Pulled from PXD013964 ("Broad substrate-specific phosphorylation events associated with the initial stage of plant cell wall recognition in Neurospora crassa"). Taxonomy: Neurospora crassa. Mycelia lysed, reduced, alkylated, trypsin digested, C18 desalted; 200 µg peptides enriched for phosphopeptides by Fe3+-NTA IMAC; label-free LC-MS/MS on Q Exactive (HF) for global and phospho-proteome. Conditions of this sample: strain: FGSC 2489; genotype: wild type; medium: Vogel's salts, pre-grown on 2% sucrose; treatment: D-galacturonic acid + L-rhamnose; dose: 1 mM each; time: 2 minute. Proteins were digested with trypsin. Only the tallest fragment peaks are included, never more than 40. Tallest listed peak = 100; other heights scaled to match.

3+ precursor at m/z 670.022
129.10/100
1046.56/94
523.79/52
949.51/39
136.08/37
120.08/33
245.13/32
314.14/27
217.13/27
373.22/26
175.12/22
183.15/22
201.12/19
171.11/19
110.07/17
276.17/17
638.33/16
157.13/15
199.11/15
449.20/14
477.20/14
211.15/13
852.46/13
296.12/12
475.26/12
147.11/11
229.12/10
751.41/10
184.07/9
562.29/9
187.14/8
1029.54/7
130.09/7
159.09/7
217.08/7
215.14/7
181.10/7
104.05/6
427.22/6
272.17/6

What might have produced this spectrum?
LPTDYPFKPPTINFTTR
Match probability: 99%
Lower-ranked matches: nothing close

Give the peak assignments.
y1 +R at 175.12; y5 at 638.33; y6 +I at 751.41; y7 +T at 852.46; y8 +P at 949.51; y8 2+ at 475.26; y9 +P at 1046.56; y9 2+ at 523.79; b2 +LP at 211.15; b4 +TD at 427.22; y9-NH3 at 1029.54; a2 at 183.15; internal PT-CO at 171.11; internal PT-H2O at 181.10; internal TI-CO at 187.14; internal PT at 199.11; internal TI at 215.14; internal TD at 217.08; internal PF-CO at 217.13; internal PF at 245.13; internal FK at 276.17; internal PTD-H2O at 296.12; internal PTD at 314.14; internal PFK at 373.22; internal PTDY at 477.20; imm F at 120.08; imm Y at 136.08

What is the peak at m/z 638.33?
The signal at m/z 638.33 corresponds to y5, namely the last 5 residues (NFTTR), charge 1+.

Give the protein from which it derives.
E2 ubiquitin-conjugating enzyme (NCU04513, Q7RY50), residues 58 to 74.

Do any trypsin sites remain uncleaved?
The peptide contains none.